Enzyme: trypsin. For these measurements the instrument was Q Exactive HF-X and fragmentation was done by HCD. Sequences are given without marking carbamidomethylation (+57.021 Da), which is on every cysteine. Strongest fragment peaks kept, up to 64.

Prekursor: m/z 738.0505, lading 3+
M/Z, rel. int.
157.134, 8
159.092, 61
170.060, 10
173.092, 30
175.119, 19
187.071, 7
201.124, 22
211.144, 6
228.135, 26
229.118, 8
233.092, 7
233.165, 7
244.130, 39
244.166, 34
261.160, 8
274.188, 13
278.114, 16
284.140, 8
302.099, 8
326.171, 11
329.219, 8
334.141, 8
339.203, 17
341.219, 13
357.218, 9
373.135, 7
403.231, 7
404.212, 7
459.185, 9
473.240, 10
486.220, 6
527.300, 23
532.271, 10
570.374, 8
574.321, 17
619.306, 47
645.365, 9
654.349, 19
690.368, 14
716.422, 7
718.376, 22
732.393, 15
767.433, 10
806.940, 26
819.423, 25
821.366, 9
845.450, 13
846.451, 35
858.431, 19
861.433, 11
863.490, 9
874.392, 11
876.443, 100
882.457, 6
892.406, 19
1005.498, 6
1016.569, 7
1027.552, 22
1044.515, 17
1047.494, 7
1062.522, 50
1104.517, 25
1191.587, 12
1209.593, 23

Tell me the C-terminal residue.
Lysine (K).

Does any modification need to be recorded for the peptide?
No, nothing to report.

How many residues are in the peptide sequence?
22 residues in total.

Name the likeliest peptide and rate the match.
  DLPLQSIDIIGGEESAGLDAAK [confident]

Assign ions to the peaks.
201.124 = a2, 229.118 = b2, 326.171 = b3, 404.212 = y4, 574.321 = y6, 645.365 = y7, 654.349 = b6, 732.393 = y8, 767.433 = b7, 861.433 = y9, 882.457 = b8, 1047.494 = y11, 1104.517 = y12
Looks chimeric with: TAAIYADDALFWGTVSEEVR/3 at m/z 738.70, with 173.092 = b2, 175.119 = y1, 244.130 = b3, 274.188 = y2, 403.231 = y3, 532.271 = y4, 619.306 = y5, 718.376 = y6, 819.423 = y7, 821.366 = b8, 876.443 = y8, 892.406 = b9, 1062.522 = y9, 1209.593 = y10